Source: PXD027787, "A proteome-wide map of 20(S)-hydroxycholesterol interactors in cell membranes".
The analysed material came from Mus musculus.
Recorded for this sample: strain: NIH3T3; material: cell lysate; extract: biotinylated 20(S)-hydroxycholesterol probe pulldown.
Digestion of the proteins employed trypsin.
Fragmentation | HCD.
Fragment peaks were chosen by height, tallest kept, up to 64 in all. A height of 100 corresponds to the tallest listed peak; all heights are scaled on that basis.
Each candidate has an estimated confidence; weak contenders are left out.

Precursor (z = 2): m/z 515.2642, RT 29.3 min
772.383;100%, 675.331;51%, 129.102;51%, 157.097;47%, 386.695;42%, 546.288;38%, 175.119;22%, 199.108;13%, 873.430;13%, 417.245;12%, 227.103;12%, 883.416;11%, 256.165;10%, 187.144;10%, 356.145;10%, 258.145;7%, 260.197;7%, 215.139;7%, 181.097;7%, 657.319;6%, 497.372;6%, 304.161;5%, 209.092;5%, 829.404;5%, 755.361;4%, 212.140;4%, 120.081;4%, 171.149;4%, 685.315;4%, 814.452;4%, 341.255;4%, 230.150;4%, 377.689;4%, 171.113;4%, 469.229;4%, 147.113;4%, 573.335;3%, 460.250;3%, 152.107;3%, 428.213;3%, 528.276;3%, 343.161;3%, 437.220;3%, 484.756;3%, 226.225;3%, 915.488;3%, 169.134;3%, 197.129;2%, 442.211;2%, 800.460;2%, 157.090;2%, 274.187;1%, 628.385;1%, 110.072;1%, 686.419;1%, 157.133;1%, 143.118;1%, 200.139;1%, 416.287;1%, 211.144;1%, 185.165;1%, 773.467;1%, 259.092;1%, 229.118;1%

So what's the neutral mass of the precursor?
Computed: 1028.514 Da. Method: (m/z − 1.00728) × 2.

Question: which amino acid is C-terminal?
Arginine, symbol R.

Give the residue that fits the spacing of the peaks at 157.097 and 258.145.
Gap: 101.048 | Match: threonine (T) | Residue mass: 101.048

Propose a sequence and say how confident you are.
[+43.0058]-LTPEEIER (0.90)

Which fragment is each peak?
y6 at 772.38, y5 at 675.33, a1 at 129.10, b1 at 157.10, y6++ at 386.70, y4 at 546.29, y1 at 175.12, internal TP at 199.11, y7 at 873.43, y3 at 417.25, internal PE at 227.10, internal PEE at 356.15, b2 at 258.15, internal TP-H2O at 181.10, y5-H2O at 657.32, y2 at 304.16, internal PE-H2O at 209.09, y6-NH3 at 755.36, a2 at 230.15, y6-H2O++ at 377.69, internal TP-CO at 171.11, internal PEEI at 469.23, y7-H2O++ at 428.21, y4-H2O at 528.28, y7++ at 437.22, internal EE at 259.09

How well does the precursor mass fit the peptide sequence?
Calculation gives m/z 515.2642, hence an error of 0.0 ppm.

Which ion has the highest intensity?
The peak at m/z 772.383 is assigned to y6, which represents the last 6 residues (PEEIER), charge 1+.

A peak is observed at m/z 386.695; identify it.
Peak at m/z 386.695, assigned y6++: the last 6 residues (PEEIER), charge 2+.